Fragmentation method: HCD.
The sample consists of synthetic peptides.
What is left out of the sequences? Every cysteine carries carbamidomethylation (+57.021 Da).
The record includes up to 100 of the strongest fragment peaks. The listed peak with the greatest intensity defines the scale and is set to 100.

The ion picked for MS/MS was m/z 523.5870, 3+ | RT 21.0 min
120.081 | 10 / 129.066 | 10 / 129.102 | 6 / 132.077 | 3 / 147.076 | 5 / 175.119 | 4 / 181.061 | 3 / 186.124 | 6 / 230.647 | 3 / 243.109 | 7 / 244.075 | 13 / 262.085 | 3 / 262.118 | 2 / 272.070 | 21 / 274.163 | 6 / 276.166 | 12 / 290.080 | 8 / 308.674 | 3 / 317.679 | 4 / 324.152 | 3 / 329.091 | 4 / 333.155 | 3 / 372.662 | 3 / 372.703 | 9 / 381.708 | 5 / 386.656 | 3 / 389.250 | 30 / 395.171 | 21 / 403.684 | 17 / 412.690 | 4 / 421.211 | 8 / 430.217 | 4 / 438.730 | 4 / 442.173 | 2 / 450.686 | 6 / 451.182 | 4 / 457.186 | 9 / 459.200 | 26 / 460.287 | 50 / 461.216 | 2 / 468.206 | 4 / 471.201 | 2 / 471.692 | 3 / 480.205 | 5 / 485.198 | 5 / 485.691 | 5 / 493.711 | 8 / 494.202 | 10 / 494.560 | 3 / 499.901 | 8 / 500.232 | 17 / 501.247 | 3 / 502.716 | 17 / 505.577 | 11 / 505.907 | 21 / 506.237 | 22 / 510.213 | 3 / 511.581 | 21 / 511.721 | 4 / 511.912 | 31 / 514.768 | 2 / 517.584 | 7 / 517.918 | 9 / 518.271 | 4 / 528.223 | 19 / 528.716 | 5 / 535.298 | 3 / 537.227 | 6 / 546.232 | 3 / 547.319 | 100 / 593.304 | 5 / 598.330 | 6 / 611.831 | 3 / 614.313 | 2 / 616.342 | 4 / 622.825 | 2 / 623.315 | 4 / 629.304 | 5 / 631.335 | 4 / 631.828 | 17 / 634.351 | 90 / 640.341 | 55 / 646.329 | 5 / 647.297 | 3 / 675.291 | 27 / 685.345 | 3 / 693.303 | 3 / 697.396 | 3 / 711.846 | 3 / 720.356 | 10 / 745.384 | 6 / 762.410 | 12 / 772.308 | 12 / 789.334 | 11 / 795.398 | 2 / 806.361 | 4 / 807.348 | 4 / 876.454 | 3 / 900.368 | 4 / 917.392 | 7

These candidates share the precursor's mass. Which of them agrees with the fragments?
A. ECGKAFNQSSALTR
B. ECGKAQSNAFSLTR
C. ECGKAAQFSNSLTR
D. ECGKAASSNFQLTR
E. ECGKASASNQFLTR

Answer A: ECGKAFNQSSALTR. Ion types: b and y; matched: 23 for A, 9 for B, 9 for C, 9 for D and 9 for E.

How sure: near certain, 99%
Annotation: 120.081 immonium F | 175.119 y1+ | 186.124 y3-H2O++ | 230.647 y4++ | 243.109 int(NQ) | 262.085 a2+ | 262.118 int(FN) | 272.070 b2-H2O+ | 274.163 y5++ | 276.166 y2+ | 290.080 b2+ | 308.674 y6-H2O++ | 317.679 y6++ | 329.091 b3-H2O+ | 333.155 int(AFN) | 372.703 y7-H2O++ | 381.708 y7++ | 389.250 y3+ | 395.171 b7-H2O++ | 430.217 y8-NH3++ | 438.730 y8++ | 457.186 b4-H2O+ | 459.200 b8-H2O++ | 460.287 y4+ | 461.216 int(AFNQ) | 468.206 b8++ | 502.716 b9-H2O++ | 511.721 b9++ | 517.584 precursor-H2O+++ | 517.918 precursor-H2O+++ iso1 | 528.223 b5-H2O+ | 546.232 b5+ | 547.319 y5+ | 611.831 y11++ | 616.342 y6-H2O+ | 631.335 y12-H2O++ | 631.828 y12-NH3++ | 634.351 y6+ | 640.341 y12++ | 647.297 b12++ | 675.291 b6-H2O+ | 693.303 b6+ | 711.846 y13-NH3++ | 720.356 y13++ | 745.384 y7-NH3+ | 762.410 y7+ | 789.334 b7-H2O+ | 807.348 b7+ | 876.454 y8+ | 917.392 b8-H2O+